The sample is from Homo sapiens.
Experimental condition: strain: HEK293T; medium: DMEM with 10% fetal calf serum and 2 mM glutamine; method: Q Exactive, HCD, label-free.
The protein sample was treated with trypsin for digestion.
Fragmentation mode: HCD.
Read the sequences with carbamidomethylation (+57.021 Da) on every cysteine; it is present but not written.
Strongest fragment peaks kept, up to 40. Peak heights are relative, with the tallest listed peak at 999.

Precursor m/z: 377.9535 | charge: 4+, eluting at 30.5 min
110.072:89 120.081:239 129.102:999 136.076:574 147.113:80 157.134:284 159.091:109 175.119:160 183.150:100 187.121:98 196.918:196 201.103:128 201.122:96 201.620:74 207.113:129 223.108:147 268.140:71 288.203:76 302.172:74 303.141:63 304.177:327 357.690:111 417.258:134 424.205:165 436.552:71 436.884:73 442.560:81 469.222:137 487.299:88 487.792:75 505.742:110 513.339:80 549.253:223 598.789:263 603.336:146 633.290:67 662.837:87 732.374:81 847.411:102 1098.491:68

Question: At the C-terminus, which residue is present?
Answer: Residue: lysine (K).

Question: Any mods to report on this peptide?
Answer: No reportable modification.

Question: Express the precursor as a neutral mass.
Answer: 1507.785 Da, from (m/z − 1.00728) × 4.

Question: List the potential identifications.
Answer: AIKVSYDEWNRK [0.99]

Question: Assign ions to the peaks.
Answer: 147.113 [y1]; 417.258 [y3]; 603.336 [y4]; 302.172 [y4^2]; 732.374 [y5]; 847.411 [y6]; 424.205 [y6^2]; 505.742 [y7^2]; 549.253 [y8^2]; 598.789 [y9^2]; 662.837 [y10^2]; 129.102 [y1-18]; 357.690 [y5-18^2]; 157.134 [a2]; 136.076 [imm(Y)]; 159.091 [imm(W)]

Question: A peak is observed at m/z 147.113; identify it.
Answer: The ion y1 accounts for m/z 147.113: the last residue (K), charge 1+.

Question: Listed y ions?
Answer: y1, y3, y4, y5, y6, y7, y8, y9 and y10.

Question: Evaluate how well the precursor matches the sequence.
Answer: The computed m/z is 377.9519; the error is therefore +4.3 ppm.